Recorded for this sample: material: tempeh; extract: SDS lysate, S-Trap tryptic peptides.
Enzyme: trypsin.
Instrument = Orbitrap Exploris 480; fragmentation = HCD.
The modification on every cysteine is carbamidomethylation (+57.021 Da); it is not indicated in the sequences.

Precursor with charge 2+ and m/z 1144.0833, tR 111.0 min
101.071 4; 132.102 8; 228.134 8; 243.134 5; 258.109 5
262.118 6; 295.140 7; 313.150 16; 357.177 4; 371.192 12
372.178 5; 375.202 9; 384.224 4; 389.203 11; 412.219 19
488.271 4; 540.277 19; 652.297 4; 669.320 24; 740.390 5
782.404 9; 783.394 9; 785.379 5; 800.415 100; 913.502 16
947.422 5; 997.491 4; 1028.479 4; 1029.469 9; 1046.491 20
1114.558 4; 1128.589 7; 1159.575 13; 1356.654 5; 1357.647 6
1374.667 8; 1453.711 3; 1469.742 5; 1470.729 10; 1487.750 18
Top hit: NFLAGSQDNVISQIPSQVQEL
Estimated probability: 99%
Elemental formula: C99H159N27O35; Mass error: +1.2 ppm; Explained intensity: 93%; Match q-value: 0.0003; Measured neutral mass: 2286.152 Da; Residues the ladder does not order: N1-F2, A4-N9, S12-Q13, P15-Q17, Q19-E20
Peak assignments:
mz,ion
132.102,y1
389.203,y3
488.271,y4
800.415,y7
913.502,y8
1128.589,y10
262.118,b2
375.202,b3
947.422,b9
1046.491,b10
1159.575,b11
1374.667,b13
1487.750,b14
243.134,y2-18
371.192,y3-18
372.178,y3-17
782.404,y7-18
783.394,y7-17
1028.479,b10-18
1029.469,b10-17
1356.654,b13-18
1357.647,b13-17
1469.742,b14-18
1470.729,b14-17
228.134,int. QV
258.109,int. QE
295.140,int. PSQ-18
313.150,int. PSQ
357.177,int. VQE
412.219,int. PSQV
540.277,int. PSQVQ
669.320,int. PSQVQE
101.071,Q immonium